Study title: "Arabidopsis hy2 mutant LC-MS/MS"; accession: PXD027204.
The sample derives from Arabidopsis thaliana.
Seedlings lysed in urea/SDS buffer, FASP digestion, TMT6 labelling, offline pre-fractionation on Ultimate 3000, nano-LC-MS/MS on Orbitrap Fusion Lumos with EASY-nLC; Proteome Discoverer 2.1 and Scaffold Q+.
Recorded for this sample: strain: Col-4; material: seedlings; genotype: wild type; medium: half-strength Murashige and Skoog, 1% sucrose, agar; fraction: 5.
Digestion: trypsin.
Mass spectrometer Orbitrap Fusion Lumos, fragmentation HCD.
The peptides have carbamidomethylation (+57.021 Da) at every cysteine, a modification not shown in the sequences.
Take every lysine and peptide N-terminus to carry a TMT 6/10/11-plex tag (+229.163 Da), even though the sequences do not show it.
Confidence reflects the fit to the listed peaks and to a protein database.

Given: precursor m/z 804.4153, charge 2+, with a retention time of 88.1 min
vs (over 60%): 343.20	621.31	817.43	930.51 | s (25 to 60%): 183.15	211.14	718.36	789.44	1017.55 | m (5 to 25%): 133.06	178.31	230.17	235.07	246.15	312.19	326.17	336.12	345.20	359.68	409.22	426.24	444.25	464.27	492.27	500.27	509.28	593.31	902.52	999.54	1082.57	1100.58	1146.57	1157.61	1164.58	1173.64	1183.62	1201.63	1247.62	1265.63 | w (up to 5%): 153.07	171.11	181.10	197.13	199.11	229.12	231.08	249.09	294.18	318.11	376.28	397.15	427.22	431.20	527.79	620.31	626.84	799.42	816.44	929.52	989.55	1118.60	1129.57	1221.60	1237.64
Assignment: DFEPVLSM(ox)TPLN, confident, 99%
PTMs: oxidation on M8
Chemical formula: C69[13C]4H115N14[15N]O23S
Theoretical neutral mass: 1606.8116 Da
Mass error: +2.8 ppm
Intensity explained: 87%
Cleavages seen: 11 of 11
Source protein: Photosystem II CP43 reaction center protein (psbC, P56778)
Residues: 462-473
Species: Arabidopsis thaliana
Measured neutral mass: 1606.816 Da
Stretches of unproven order: none
Matched peaks: 133.06 [y_1+]; 171.11 [int(TP-CO)]; 181.10 [int(TP-H2O)]; 183.15 [int(PL-CO)]; 197.13 [int(PV)]; 199.11 [int(TP)]; 211.14 [int(PL)]; 229.12 [y_2-NH3+]; 230.17 [cleaved tag]; 231.08 [int(M(ox)T-H2O)]; 235.07 [int(SM(ox))]; 246.15 [y_2+]; 249.09 [int(M(ox)T)]; 294.18 [int(TPL-H2O)]; 312.19 [int(TPL)]; 318.11 [int(SM(ox)T-H2O)]; 326.17 [y_3-NH3+]; 336.12 [int(SM(ox)T)]; 343.20 [y_3+]; 345.20 [b_1+]; 426.24 [y_4-H2O+]; 427.22 [y_4-NH3+]; 444.25 [y_4+]; 464.27 [a_2+]; 492.27 [b_2+]; 593.31 [a_3+]; 621.31 [b_3+]; 718.36 [b_4+]; 789.44 [a_5+]; 799.42 [b_5-H2O+]; 817.43 [b_5+]; 902.52 [a_6+]; 930.51 [b_6+]; 989.55 [a_7+]; 999.54 [b_7-H2O+]; 1017.55 [b_7+]; 1100.58 [b_8-CH4SO+]; 1146.57 [b_8-H2O+]; 1164.58 [b_8+]; 1201.63 [b_9-CH4SO+]; 1237.64 [a_9+]; 1247.62 [b_9-H2O+]; 1265.63 [b_9+]